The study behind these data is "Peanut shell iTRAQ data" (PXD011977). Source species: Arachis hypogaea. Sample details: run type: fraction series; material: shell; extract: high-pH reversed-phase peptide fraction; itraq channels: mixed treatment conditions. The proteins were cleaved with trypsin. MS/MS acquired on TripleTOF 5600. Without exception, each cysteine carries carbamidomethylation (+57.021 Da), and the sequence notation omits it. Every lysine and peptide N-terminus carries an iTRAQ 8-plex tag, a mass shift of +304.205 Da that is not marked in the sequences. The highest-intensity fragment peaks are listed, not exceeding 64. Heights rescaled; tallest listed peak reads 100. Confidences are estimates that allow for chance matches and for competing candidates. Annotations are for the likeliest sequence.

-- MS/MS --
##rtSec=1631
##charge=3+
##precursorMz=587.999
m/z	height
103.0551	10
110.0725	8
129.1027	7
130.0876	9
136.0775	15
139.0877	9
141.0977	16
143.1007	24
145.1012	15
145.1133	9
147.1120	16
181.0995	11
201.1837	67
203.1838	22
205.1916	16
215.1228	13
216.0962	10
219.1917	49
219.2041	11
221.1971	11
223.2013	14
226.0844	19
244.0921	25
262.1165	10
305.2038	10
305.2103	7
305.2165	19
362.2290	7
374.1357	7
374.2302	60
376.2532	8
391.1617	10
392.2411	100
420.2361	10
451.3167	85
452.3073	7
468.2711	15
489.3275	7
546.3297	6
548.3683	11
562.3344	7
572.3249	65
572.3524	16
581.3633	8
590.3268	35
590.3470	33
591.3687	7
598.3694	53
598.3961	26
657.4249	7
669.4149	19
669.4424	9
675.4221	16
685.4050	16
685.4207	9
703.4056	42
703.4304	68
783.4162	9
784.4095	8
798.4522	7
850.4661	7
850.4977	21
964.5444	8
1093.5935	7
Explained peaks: 305.2103 whole tag | 391.1617 FNE internal | 392.2411 b1 | 451.3167 y1 | 572.3249 b3-H2O | 581.3633 y2-NH3 | 590.3470 b3 | 598.3961 y2 | 669.4149 y3 | 685.4207 b4-H2O | 703.4304 b4 | 798.4522 y4 | 850.4977 b5 | 964.5444 b6 | 1093.5935 b7
Possible peptides:
  SPTLFNEAFK	99%
Calculated mass: 1760.9922 Da | Bonds covered: 8 of 9 | Residues the ladder does not order: P2-T3